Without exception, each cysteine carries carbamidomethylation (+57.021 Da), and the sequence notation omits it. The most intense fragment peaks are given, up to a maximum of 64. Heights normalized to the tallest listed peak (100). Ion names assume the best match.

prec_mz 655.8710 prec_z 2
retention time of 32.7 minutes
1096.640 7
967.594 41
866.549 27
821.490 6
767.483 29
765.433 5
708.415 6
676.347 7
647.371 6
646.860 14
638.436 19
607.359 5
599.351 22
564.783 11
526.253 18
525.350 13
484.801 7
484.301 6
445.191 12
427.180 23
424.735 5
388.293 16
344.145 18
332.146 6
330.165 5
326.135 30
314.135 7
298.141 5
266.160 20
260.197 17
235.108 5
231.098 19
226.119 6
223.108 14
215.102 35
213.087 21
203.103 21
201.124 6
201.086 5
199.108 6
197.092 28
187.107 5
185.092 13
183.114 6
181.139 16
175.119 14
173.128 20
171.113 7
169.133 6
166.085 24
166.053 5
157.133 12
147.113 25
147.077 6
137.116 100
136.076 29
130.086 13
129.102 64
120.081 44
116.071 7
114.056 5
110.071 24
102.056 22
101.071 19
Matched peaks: 147.113 y1; 260.197 y2; 388.293 y3; 525.350 y4; 638.436 y5; 767.483 y6; 866.549 y7; 967.594 y8; 484.301 y8(2+); 1096.640 y9; 599.351 y10(2+); 114.056 b1; 215.102 b2; 344.145 b3; 445.191 b4; 129.102 y1-H2O; 130.086 y1-NH3; 197.092 b2-H2O; 326.135 b3-H2O; 427.180 b4-H2O; 526.253 b5-H2O; 187.107 a2; 646.860 precursor-H2O(2+); 173.128 internal TV-CO; 183.114 internal TV-H2O; 201.124 internal TV; 203.103 internal TE-CO; 213.087 internal TE-H2O; 231.098 internal TE; 266.160 internal HK; 314.135 internal TET-H2O; 330.165 internal ETV; 332.146 internal TET; 102.056 imm(E); 110.071 imm(H); 484.801 y8(2+) isotope
Peptide: (ac)-ATETVELHKLK
Estimated probability: 0.99
Protein: SAP domain-containing ribonucleoprotein (SARNP, P82979)
Position in protein: 2-12
Measured neutral mass: 1309.727 Da

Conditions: In terms of species, the sample is from Homo sapiens. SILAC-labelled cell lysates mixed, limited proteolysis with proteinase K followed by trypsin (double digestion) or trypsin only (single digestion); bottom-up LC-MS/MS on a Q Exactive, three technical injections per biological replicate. Sample conditions: strain: MCF-7; material: cell lysate; method: SILAC, Q Exactive; silac pair: MCF-7 vs MCF-7 control. Proteins were digested with trypsin. MS/MS fragmentation: HCD.